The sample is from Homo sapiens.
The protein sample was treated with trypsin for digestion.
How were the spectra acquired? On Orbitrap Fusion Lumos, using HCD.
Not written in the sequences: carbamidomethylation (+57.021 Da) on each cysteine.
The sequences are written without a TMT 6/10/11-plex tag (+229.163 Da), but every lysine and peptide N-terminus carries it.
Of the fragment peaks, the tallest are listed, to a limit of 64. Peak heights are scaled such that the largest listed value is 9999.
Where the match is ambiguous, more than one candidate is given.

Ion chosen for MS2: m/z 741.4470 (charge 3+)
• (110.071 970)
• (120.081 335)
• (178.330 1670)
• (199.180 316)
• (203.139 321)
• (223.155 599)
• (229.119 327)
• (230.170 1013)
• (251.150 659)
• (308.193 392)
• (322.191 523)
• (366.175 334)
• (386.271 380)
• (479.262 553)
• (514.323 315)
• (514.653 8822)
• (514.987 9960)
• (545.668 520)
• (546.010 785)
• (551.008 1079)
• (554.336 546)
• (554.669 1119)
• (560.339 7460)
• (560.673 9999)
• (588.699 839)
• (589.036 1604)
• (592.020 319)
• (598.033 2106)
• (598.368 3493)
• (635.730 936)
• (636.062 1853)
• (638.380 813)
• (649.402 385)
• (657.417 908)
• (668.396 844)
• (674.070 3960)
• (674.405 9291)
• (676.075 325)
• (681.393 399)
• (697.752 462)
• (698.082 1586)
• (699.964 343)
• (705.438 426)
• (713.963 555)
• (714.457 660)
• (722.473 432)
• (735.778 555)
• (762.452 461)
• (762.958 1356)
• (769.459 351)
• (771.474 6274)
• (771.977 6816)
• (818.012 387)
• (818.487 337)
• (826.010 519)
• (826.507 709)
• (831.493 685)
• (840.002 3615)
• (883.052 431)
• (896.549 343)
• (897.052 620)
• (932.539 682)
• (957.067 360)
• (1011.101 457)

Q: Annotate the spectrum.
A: 203.139: y2; 681.393: y6; 386.271: b1; 514.323: b2; 322.191: b3(2+); 657.417: b7(2+); 713.963: b8(2+); 771.474: b9(2+); 840.002: b10(2+); 896.549: b11(2+); 705.438: b8-17(2+); 762.958: b9-17(2+); 831.493: b10-17(2+); 735.778: precursor-17(3+); 110.071: H immonium; 230.170: tag ion; 771.977: b9(2+) 13C; 897.052: b11(2+) 13C

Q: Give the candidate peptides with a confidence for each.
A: {"RQELVTKIDHILDAL": "secure, 99%"}

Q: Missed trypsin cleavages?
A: It contains 2, located after R1 and K7.